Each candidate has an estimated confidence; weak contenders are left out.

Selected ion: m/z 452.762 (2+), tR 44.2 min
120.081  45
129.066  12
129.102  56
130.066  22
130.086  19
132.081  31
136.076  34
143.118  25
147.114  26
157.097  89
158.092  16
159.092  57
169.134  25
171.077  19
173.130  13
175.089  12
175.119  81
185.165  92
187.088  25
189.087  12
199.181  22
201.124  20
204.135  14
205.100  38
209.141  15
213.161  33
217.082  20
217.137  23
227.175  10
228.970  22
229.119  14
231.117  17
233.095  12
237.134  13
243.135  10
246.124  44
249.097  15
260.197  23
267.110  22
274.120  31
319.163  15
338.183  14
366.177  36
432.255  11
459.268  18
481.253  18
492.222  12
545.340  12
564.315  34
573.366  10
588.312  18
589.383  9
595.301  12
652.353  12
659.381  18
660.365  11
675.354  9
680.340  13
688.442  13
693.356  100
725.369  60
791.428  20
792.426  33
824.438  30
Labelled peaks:
- y1 +K, 147.114
- y2 +L, 260.197
- y5 +MVV, 589.383
- y6 +V, 688.442
- b2 +TD, 217.082
- y1-H2O, 129.102
- y1-NH3, 130.086
- a2, 189.087
Suggested sequence: TDVMVVLK [very likely]
Formula: C40H73N9O12S; Calculated mass: 903.5099 Da; Explained intensity: 11%; Bonds covered: 4 of 7; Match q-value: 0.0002; Order not fixed by the main ion series: T1-D2, M4-V6

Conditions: Sample conditions: organism: Metallosphaera javensis; material: whole cells; treatment: none (host monoculture). The digest was prepared with trypsin. MS2 spectra: HCD, acquired on Orbitrap Exploris 480.